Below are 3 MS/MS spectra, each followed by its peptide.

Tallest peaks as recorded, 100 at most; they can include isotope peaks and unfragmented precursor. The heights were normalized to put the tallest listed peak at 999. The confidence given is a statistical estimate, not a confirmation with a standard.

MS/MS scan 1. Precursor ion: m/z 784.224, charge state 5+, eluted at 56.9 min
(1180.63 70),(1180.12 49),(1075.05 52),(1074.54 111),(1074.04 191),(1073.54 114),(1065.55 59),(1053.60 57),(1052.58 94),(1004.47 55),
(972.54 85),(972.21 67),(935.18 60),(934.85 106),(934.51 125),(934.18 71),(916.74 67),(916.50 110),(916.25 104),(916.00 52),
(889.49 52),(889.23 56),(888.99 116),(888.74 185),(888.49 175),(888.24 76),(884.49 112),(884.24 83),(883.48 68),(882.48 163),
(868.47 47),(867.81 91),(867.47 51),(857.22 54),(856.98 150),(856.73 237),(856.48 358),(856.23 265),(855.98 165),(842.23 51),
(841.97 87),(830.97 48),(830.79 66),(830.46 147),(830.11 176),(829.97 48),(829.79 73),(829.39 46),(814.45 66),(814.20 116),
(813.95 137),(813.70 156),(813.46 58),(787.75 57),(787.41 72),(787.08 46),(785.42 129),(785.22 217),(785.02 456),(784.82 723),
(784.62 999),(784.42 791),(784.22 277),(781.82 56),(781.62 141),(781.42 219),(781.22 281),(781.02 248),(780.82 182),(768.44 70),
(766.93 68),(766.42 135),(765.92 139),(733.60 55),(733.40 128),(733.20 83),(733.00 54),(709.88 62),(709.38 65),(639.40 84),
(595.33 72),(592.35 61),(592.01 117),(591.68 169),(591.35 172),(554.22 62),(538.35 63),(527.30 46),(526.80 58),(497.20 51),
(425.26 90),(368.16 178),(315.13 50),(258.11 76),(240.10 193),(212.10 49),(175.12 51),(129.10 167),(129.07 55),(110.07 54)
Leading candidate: (-17.03)-QQQEGLSHLISIIKDDLEDIKLVEHGLNETIHIR (prob. 0.99)
Elemental formula: C172H282N48O56; Backbone bonds with an ion: 20 of 33; Order taken from the database: Q1-Q2, L6-L9, S11-I12, I13-K14, D15-D19, V23-E24, G26-L27, H32-I33
Fragment ions:
| m/z | ion |
|---|---|
| 784.62 | prec^5 M+2 |
| 784.42 | prec^5 M+1 |
| 784.82 | prec^5 M+3 |
| 781.22 | prec-NH3^5 M+2 |
| 784.22 | prec^5 |
| 781.02 | prec-NH3^5 M+1 |
| 781.42 | prec-NH3^5 M+3 |
| 240.10 | b2 |
| 1074.04 | b19^2 M+1 |
| 780.82 | prec-NH3^5 |
| 368.16 | b3 |
| 591.35 | y15^3 |
| 591.68 | y15^3 M+1 |
| 882.48 | y7 |
| 765.92 | y13^2 |
| 766.42 | y13^2 M+1 |
| 934.51 | y24^3 M+1 |
| 592.01 | y15^3 M+2 |
| 1073.54 | b19^2 |
| 1074.54 | b19^2 M+2 |
| 934.85 | y24^3 M+2 |
| 1052.58 | y9 |
| 867.81 | y22^3 M+1 |
| 425.26 | y3 |
| 639.40 | y5 |
| 595.33 | y10^2 |
| 787.41 | y20^3 M+1 |
| 934.18 | y24^3 |
| 768.44 | y6 |
| 766.93 | y13^2 M+2 |
| 883.48 | y7 M+1 |
| 709.38 | y12^2 |
| 538.35 | y4 |
| 554.22 | b5 |
| 709.88 | y12^2 M+1 |
| 592.35 | y15^3 M+3 |
| 935.18 | y24^3 M+3 |
| 526.80 | y9^2 |
| 1053.60 | y9 M+1 |
| 787.75 | y20^3 M+2 |
| 1004.47 | b9 |
| 110.07 | imm H |
| 1075.05 | b19^2 M+3 |
| 867.47 | y22^3 |
| 175.12 | y1 |
| 497.20 | b4 |
| 315.13 | internal-QEG |
| 212.10 | a2 |
| 1180.12 | y20^2 |
| 829.97 | y14^2 |
| 527.30 | y9^2 M+1 |
| 787.08 | y20^3 |

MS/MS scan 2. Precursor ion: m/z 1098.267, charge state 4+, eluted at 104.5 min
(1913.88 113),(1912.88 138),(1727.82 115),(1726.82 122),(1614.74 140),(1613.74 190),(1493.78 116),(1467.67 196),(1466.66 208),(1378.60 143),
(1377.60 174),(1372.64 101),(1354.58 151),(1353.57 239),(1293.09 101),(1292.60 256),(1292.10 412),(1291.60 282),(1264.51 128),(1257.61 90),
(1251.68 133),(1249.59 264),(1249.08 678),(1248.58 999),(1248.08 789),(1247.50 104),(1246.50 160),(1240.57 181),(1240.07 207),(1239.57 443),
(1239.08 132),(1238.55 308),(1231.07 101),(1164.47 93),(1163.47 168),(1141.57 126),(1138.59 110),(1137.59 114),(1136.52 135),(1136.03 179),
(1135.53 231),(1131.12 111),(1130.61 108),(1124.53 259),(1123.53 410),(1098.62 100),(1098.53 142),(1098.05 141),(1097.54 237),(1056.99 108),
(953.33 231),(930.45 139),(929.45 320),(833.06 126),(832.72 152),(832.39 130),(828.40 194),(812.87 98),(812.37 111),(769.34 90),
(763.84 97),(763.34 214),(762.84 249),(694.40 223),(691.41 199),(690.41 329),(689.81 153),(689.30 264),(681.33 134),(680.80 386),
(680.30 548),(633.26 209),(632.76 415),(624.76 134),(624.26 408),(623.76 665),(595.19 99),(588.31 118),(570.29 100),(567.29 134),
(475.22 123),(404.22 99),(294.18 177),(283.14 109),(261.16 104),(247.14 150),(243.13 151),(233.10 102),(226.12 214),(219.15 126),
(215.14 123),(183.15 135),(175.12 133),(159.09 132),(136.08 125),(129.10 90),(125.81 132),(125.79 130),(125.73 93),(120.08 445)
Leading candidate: SSEC(+57.02)MKDDPITLFVALSPQGTAQGELFLDDGHTFNYQTR picked at isotope +1 (prob. 0.90)
Elemental formula: C191H290N50O65S2; Backbone bonds with an ion: 23 of 38; Order taken from the database: S1-M5, K6-D8, P9-I10, A15-L16, P18-Q19, G20-Q23, G24-E25, G31-H32, Q37-T38
Fragment ions:
| m/z | ion |
|---|---|
| 1248.58 | y22^2 M+1 |
| 1248.08 | y22^2 |
| 1249.08 | y22^2 M+2 |
| 623.76 | b11-H2O^2 |
| 680.30 | b12-H2O^2 |
| 120.08 | imm F |
| 1239.57 | y22-NH3^2 |
| 632.76 | b11^2 |
| 1292.10 | y23^2 M+1 |
| 1123.53 | y9 |
| 624.26 | b11-H2O^2 M+1 |
| 680.80 | b12-H2O^2 M+1 |
| 929.45 | y7 |
| 1238.55 | y10 |
| 1291.60 | y23^2 |
| 689.30 | b12^2 |
| 1249.59 | y22^2 M+3 |
| 1124.53 | y9 M+1 |
| 1292.60 | y23^2 M+2 |
| 762.84 | b13^2 |
| 1353.57 | y11 |
| 953.33 | b8 |
| 1135.53 | y20^2 |
| 226.12 | internal-PQ |
| 763.34 | b13^2 M+1 |
| 633.26 | b11^2 M+1 |
| 1466.66 | y12 |
| 1240.07 | y22-NH3^2 M+1 |
| 1467.67 | y12 M+1 |
| 828.40 | y6 |
| 1613.74 | y13 |
| 1240.57 | y22-NH3^2 M+2 |
| 1136.03 | y20^2 M+1 |
| 1377.60 | b12 |
| 1163.47 | b10 |
| 1246.50 | b11-H2O |
| 689.81 | b12^2 M+1 |
| 832.72 | y22^3 M+1 |
| 1354.58 | y11 M+1 |
| 243.13 | internal-EL |
| 247.14 | internal-FV |
| 1378.60 | b12 M+1 |
| 1614.74 | y13 M+1 |
| 930.45 | y7 M+1 |
| 1912.88 | y16 |
| 1136.52 | y20^2 M+2 |
| 567.29 | y4 |
| 624.76 | b11-H2O^2 M+2 |
| 681.33 | y5 |
| 175.12 | y1 |
| 1239.08 | b23^2 |
| 832.39 | y22^3 |
| 1264.51 | b11 |
| 219.15 | internal-FV-CO |
| 833.06 | y22^3 M+2 |
| 136.08 | imm Y |
| 215.14 | internal-IT |
| 1726.82 | y14 |
| 1727.82 | y14 M+1 |
| 1913.88 | y16 M+1 |
| 812.37 | b14^2 |
| 283.14 | internal-PQG |
| 1247.50 | b11-H2O M+1 |
| 261.16 | internal-LF |
| 1293.09 | y23^2 M+3 |
| 595.19 | b5 |
| 404.22 | y3 |
| 812.87 | b14^2 M+1 |
| 763.84 | b13^2 M+2 |
| 1164.47 | b10 M+1 |

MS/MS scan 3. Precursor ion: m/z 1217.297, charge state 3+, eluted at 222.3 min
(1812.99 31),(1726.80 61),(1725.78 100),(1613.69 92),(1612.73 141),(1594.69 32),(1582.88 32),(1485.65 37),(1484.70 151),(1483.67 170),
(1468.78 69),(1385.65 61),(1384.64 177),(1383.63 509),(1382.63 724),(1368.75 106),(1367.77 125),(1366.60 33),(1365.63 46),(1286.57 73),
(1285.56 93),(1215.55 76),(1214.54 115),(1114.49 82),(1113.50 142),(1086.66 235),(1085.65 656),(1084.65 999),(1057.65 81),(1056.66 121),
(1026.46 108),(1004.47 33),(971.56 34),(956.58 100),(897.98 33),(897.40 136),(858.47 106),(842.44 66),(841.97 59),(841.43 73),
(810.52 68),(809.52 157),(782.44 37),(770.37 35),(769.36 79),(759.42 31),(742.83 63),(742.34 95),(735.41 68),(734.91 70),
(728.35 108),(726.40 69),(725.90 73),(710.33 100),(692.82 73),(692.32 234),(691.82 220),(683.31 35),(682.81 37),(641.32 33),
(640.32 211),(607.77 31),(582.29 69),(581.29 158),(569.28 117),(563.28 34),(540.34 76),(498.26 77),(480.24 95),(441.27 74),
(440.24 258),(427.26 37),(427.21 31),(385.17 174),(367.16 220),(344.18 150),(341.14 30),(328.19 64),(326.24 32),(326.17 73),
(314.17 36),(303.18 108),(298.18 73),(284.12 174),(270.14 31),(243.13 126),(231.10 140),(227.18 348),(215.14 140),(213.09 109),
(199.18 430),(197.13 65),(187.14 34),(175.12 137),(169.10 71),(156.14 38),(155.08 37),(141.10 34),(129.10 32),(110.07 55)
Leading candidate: LIVDVIRFQPGETLTEILETPATSEQEAEHQR (prob. 0.99)
Elemental formula: C159H257N43O55; Backbone bonds with an ion: 24 of 31; Order taken from the database: I6-R7, P10-E12, L14-T15, E16-I17, E25-Q26
Fragment ions:
| m/z | ion |
|---|---|
| 1084.65 | b9 |
| 1382.63 | y12 |
| 1085.65 | b9 M+1 |
| 1383.63 | y12 M+1 |
| 199.18 | a2 |
| 227.18 | b2 |
| 440.24 | y3 |
| 1086.66 | b9 M+2 |
| 692.32 | y12^2 M+1 |
| 691.82 | y12^2 |
| 640.32 | y5 |
| 1384.64 | y12 M+2 |
| 284.12 | internal-PGE |
| 385.17 | internal-PGET |
| 1483.67 | y13 |
| 809.52 | b7 |
| 344.18 | internal-ETL |
| 1113.50 | y9 |
| 1612.73 | y14 |
| 215.14 | internal-TL |
| 231.10 | internal-ET |
| 175.12 | y1 |
| 243.13 | internal-EI |
| 1367.77 | b12 |
| 1056.66 | a9 |
| 569.28 | y4 |
| 1214.54 | y10 |
| 213.09 | internal-ET-H2O |
| 303.18 | y2 |
| 1026.46 | y8 |
| 956.58 | b8 |
| 1725.78 | y15 |
| 742.34 | y13^2 |
| 1285.56 | y11 |
| 769.36 | y6 |
| 498.26 | internal-PGETL |
| 1215.55 | y10 M+1 |
| 540.34 | b5 |
| 441.27 | b4 |
| 1286.57 | y11 M+1 |
| 725.90 | b13-H2O^2 |
| 326.17 | internal-ETL-H2O |
| 169.10 | internal-PA |
| 734.91 | b13^2 |
| 726.40 | b13-H2O^2 M+1 |
| 810.52 | b7 M+1 |
| 735.41 | b13^2 M+1 |
| 197.13 | internal-TL-H2O |
| 328.19 | internal-IVD |
| 742.83 | y13^2 M+1 |
| 1385.65 | y12 M+3 |
| 841.97 | b15^2 |
| 110.07 | imm H |
| 155.08 | internal-PG |
| 782.44 | b14-H2O^2 |
| 682.81 | y12-H2O^2 |
| 314.17 | internal-VDV |
| 683.31 | y12-H2O^2 M+1 |
| 141.10 | internal-PA-CO |
| 187.14 | internal-TL-CO |
| 641.32 | y5 M+1 |
| 897.98 | b16-NH3^2 |
| 1594.69 | y14-H2O |
| 326.24 | b3 |
| 607.77 | y10^2 |
| 270.14 | internal-TPA |

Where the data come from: Material from Homo sapiens was analysed. Cleaved with trypsin. Fragmented by HCD.